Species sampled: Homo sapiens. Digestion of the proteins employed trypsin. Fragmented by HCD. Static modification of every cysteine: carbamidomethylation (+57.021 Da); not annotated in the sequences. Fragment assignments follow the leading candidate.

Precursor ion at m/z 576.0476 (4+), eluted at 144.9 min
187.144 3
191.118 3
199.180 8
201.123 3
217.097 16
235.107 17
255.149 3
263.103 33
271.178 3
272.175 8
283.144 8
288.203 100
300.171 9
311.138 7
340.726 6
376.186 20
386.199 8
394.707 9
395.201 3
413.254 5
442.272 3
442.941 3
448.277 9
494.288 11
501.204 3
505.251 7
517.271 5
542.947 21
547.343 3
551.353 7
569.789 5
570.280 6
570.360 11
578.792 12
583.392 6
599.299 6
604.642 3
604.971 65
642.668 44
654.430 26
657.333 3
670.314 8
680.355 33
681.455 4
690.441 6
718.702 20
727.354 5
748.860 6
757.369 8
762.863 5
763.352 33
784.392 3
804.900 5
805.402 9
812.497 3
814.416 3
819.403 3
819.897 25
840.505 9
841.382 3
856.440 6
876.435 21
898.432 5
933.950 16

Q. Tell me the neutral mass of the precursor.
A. Neutral mass = 4 × (m/z − 1.00728) = 2300.161 Da.

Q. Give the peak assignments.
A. 288.203 is y2, 517.271 is y4, 394.707 is y6++, 578.792 is y9++, 386.199 is y9+++, 757.369 is y12++, 505.251 is y12+++, 542.947 is y13+++, 604.971 is y14+++, 642.668 is y15+++, 680.355 is y16+++, 718.702 is y17+++, 263.103 is b2, 376.186 is b3, 271.178 is y2-NH3, 569.789 is y9-H2O++, 570.280 is y9-NH3++, 804.900 is y13-H2O++, 805.402 is y13-NH3++, 898.432 is y14-NH3++, 657.333 is b5-H2O, 235.107 is a2, 272.175 is int. LW-CO, 300.171 is int. LW, 413.254 is int. LLW, 501.204 is int. DRDN

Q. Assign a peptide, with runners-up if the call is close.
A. FDLLWLIQ[+0.9840]DRPDRDNDLR
Estimated probability: 0.95

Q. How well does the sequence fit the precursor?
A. Calculated m/z 576.0460 implies an error of +2.8 ppm.